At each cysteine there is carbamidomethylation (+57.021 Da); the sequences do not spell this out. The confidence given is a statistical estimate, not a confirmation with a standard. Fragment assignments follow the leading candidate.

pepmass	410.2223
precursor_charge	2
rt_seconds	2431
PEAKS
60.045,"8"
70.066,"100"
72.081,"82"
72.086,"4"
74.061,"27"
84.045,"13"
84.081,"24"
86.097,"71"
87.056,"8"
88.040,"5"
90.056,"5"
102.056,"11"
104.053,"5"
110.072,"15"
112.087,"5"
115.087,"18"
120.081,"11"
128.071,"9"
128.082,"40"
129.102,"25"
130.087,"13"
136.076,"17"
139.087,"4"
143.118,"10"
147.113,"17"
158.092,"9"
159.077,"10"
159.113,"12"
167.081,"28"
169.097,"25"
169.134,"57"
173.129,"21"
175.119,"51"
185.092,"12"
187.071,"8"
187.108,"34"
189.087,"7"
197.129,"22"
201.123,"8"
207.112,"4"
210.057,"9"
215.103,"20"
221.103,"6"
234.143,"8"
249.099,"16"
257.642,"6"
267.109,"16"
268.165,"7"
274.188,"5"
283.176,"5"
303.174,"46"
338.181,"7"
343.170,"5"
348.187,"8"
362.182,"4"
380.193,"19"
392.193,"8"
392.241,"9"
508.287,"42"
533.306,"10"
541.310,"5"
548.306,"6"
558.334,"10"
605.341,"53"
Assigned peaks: {"70.066": "imm P", "72.081": "imm V", "605.341": "y5+", "175.119": "y1+", "303.174": "y5++", "508.287": "y4+", "187.108": "a2+", "215.103": "b2+", "136.076": "imm Y", "158.092": "y1-NH3+", "392.193": "y3-NH3+", "268.165": "internal-PVA", "338.181": "y2+", "112.087": "imm R-NH3", "88.040": "imm D"}
Best hit: VDPVAYR (probable)
Chemical formula: C37H58N10O11; Theoretical neutral mass: 818.4287 Da; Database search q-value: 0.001; Protein's organism: Caenorhabditis elegans; Observed mass: 818.430 Da

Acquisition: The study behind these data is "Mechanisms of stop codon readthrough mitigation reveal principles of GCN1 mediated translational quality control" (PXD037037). Species in the dataset: Caenorhabditis elegans and Homo sapiens. The digest was prepared with trypsin. Note that the data were acquired on Q Exactive HF with HCD fragmentation.